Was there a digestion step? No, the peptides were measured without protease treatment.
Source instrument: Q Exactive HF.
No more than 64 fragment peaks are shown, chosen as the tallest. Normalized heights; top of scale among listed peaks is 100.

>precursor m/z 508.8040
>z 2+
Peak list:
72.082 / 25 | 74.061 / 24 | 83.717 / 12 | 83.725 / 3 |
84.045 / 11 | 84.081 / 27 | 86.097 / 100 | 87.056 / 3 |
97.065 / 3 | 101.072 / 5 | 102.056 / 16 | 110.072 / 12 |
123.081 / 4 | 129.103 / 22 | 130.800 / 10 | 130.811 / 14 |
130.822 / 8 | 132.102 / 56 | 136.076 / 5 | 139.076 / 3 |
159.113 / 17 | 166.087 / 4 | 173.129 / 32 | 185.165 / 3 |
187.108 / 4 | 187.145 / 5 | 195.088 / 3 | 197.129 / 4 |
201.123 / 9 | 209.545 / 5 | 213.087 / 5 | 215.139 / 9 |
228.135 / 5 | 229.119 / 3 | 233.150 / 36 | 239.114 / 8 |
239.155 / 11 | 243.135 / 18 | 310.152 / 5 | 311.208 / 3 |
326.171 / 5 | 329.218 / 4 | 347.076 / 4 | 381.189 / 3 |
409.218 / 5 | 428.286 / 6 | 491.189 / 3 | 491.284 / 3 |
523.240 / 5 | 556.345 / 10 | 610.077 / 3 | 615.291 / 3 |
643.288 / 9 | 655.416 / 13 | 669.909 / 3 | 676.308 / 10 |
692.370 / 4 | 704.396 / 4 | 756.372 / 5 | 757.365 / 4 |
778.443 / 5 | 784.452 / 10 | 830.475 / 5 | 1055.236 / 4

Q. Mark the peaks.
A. 132.102 = y1, 233.150 = y2, 329.218 = b3, 428.286 = b4, 556.345 = b5, 655.416 = b6, 784.452 = b7, 215.139 = y2-18, 311.208 = b3-18, 72.082 = Imm-V, 74.061 = Imm-T, 84.045 = Imm-E-18, 84.081 = Imm-K-17, 86.097 = Imm-L/I, 101.072 = Imm-Q, 102.056 = Imm-E

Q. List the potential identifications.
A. KSIVQVETL
Certainty: 0.99
Not ruled out: none found

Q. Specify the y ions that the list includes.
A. y1 and y2.

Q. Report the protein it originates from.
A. Transmembrane and coiled-coil domain-containing protein 3 (TMCO3, Q6UWJ1), residues 315 to 323.

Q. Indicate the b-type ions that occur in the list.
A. b3, b4, b5, b6 and b7.

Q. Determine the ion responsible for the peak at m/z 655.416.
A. The identity of the m/z 655.416 peak is b6: the first 6 residues (KSIVQV), charge 1+.